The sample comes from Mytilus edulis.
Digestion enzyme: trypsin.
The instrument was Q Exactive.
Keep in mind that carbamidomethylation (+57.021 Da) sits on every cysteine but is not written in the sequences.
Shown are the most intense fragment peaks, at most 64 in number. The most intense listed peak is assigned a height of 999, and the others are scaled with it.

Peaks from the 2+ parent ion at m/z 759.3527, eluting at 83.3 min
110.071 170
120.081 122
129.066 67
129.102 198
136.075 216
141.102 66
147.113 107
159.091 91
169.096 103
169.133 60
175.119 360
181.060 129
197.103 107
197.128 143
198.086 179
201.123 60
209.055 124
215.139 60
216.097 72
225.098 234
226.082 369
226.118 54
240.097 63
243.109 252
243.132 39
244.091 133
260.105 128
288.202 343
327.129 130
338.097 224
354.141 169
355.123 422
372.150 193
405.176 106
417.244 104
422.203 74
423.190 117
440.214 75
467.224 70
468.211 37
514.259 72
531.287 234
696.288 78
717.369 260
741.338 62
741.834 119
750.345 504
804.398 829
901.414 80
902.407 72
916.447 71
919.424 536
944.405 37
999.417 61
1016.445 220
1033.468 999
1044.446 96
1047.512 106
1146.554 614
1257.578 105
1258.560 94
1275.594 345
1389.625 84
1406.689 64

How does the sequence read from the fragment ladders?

In neutral form, the 2+ precursor at m/z 759.3527 has a mass of 1516.691 Da.

y-ion series, C-terminus onward, starting at 19.018 (water plus a proton):
y1 175.119: +156.101 = R
y2 288.202: +113.083 = L/I
y3 417.244: +129.042 = E
y4 531.287: +114.043 = N
y5 717.369: +186.082 = W
y6 804.398: +87.029 = S
y7 919.424: +115.026 = D
y8 1033.468: +114.044 = N
y9 1146.554: +113.086 = L/I
y10 1275.594: +129.040 = E
y11 1389.625: +114.031 = N
Step from the final y ion to the whole peptide (MH+): 128.07 = Q

b series | from N-terminus | start H+ (1.007):
b2 243.109: +242.102 = a gap (could be N + Q, in either order)
b3 372.150: +129.041 = E

Peptide: QNELNDSWNELR | calculated mass: 1516.691 Da. The ladders do not distinguish L from I.

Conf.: very strong
Identified fragments: 1033.47 -> y8 | 804.40 -> y6 | 1146.55 -> y9 | 919.42 -> y7 | 750.35 -> p-H2O 2+ | 355.12 -> b3-NH3 | 226.08 -> b2-NH3 | 175.12 -> y1 | 1275.59 -> y10 | 288.20 -> y2 | 717.37 -> y5 | 243.11 -> b2 | 225.10 -> b2-H2O | 531.29 -> y4 | 1016.45 -> y8-NH3 | 372.15 -> b3 | 354.14 -> b3-H2O | 244.09 -> NE internal | 1257.58 -> y10-H2O | 417.24 -> y3 | 1258.56 -> y10-NH3 | 159.09 -> W immonium | 1389.63 -> y11 | 901.41 -> y7-H2O | 696.29 -> b6-H2O | 514.26 -> y4-NH3 | 216.10 -> NE-CO internal | 902.41 -> y7-NH3 | 467.22 -> b4-H2O | 215.14 -> EL-CO internal | 243.13 -> EL internal | 468.21 -> b4-NH3